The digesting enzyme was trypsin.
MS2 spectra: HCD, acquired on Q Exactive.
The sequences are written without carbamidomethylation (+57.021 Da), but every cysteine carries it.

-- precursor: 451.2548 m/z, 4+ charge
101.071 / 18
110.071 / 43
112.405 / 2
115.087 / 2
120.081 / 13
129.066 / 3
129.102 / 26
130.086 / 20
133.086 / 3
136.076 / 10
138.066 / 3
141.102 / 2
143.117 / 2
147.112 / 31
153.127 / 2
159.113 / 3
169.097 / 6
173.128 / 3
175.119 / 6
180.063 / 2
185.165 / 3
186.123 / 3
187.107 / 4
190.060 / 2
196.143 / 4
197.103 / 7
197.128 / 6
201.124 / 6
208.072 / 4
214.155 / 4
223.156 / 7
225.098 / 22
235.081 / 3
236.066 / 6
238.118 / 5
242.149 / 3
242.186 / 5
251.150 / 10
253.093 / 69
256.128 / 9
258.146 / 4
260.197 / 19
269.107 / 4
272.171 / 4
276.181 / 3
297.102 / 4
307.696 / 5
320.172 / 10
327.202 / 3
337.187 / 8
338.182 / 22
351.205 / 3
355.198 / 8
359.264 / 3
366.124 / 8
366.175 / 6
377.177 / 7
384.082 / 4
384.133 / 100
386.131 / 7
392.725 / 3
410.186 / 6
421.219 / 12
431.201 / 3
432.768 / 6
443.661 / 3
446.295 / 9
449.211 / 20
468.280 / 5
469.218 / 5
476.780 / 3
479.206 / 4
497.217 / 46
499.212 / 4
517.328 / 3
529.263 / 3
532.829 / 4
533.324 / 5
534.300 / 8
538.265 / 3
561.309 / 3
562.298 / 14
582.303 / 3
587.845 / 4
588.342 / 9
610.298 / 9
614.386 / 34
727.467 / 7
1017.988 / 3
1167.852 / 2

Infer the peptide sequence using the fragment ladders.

Converting the precursor at m/z 451.2548 (4+) to neutral mass gives 1800.990 Da.

y ladder, starting at 19.018 for water plus a proton, read from the C-terminus:
y1 147.112: +128.094 = K
y2 260.197: +113.085 = L/I
y3 359.264: +99.067 = V
y4 446.295: +87.031 = S
y5 517.328: +71.033 = A
y6 614.386: +97.058 = P
y7 727.467: +113.081 = L/I
The whole peptide (MH+) lies 1074.53 above the last y ion, matching an open gap

The b series goes from the N-terminus, and its starting value is a proton (1.007):
b2 253.093: +252.086 = a gap, perhaps D + H
b3 384.133: +131.040 = M
b4 497.217: +113.084 = L/I
b5 610.298: +113.081 = L/I

From b 610.298, y 727.467 and the neutral mass: 465.24 = an open gap

Combined: [252.086 Da]MLL[465.24 Da]LPASVLK. These steps give only the mass of each gap. Each L may be isoleucine.

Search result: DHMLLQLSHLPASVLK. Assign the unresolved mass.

252.086: DH, 252.086 by calculation
465.24: QLSH, 465.234 by calculation
The whole peptide comes to 1800.992 Da, against 1800.990 measured.

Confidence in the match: firm
Matched peaks:
101.071,imm(Q)
110.071,imm(H)
129.102,y1-H2O
130.086,y1-NH3
141.102,int(PA-CO)
147.112,y1
159.113,int(SV-CO)
169.097,int(PA)
173.128,int(LS-CO)
187.107,int(SV)
201.124,int(LS)
214.155,int(LQ-CO)
223.156,int(HL-CO)
225.098,a2
235.081,b2-H2O
238.118,int(PAS-H2O)
242.149,int(LQ)
242.186,y2-H2O
251.150,int(HL)
253.093,b2
256.128,int(PAS)
258.146,int(ASV)
260.197,y2
269.107,int(HM)
307.696,y6 2+
320.172,int(LSH-H2O)
338.182,int(LSH)
355.198,int(PASV)
359.264,y3
366.124,b3-H2O
384.133,b3
432.768,y8 2+
446.295,y4
468.280,int(PASVL)
469.218,a4
479.206,b4-H2O
497.217,b4
517.328,y5
529.263,b9-H2O 2+
532.829,y10 2+
538.265,b9 2+
582.303,a5
587.845,y11-H2O 2+
588.342,y11-NH3 2+
610.298,b5
614.386,y6
727.467,y7